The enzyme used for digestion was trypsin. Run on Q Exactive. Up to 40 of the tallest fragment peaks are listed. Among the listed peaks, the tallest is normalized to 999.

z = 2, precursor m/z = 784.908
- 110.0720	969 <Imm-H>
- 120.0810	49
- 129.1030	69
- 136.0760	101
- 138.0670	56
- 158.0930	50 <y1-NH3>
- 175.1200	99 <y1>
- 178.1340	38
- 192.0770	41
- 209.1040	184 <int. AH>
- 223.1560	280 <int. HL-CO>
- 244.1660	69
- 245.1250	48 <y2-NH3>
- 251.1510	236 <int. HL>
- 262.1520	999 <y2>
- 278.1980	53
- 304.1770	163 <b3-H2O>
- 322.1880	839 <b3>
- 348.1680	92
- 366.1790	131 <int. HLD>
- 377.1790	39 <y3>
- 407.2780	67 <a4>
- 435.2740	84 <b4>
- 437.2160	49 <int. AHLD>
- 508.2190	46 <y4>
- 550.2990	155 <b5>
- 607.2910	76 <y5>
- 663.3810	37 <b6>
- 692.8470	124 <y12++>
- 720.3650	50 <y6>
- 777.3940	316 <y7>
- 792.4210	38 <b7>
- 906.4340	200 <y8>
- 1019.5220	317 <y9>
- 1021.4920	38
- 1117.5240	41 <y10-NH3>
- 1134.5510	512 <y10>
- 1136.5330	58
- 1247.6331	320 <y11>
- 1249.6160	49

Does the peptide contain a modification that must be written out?
No.

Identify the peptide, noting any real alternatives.
* LAHLDLEGLVMDSR (prob. 0.99)

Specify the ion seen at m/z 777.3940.
m/z 777.3940, ion y7, the last 7 residues (GLVMDSR), charge 1+.